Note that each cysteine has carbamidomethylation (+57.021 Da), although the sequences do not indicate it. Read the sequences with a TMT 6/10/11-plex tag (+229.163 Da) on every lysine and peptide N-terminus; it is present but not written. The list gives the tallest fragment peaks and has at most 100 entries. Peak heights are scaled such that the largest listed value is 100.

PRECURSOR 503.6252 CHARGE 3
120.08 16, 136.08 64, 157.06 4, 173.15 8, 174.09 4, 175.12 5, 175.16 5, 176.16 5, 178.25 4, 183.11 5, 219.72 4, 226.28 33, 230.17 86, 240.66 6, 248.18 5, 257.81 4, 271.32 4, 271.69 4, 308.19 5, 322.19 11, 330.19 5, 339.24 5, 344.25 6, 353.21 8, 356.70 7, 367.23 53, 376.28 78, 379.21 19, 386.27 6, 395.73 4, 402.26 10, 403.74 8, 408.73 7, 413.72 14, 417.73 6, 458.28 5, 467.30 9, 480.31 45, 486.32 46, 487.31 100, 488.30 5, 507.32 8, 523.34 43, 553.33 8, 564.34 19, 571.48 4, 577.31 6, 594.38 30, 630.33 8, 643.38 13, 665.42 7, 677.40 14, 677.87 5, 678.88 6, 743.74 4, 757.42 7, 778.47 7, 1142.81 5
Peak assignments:
m/z 376.28: y1
m/z 523.34: y2
m/z 594.38: y3
m/z 665.42: y4
m/z 367.23: b1
m/z 480.31: b2
m/z 240.66: b2 2+
m/z 643.38: b3
m/z 322.19: b3 2+
m/z 757.42: b4
m/z 379.21: b4 2+
m/z 413.72: b5-H2O 2+
m/z 339.24: a1
m/z 120.08: immonium F
m/z 136.08: immonium Y
m/z 230.17: whole tag
Putative peptide: HLYNSAAFK 0.99
Mods: only the fixed ones
Calculated mass: 1507.8553 Da
Matched intensity: 54%
Bonds covered: 8 of 8
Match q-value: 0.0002
Protein: Interferon-related developmental regulator 1 (IFRD1, O00458)
Residues the ladder does not order: none

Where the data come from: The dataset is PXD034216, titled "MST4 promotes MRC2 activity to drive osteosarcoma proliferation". Derived from Homo sapiens. The sample: strain: SaOS-2; material: osteosarcoma cells; tmt mix: MST4 overexpression and empty vector control, three replicates each. enzyme=trypsin. Mass spectrometer Orbitrap Fusion, fragmentation HCD.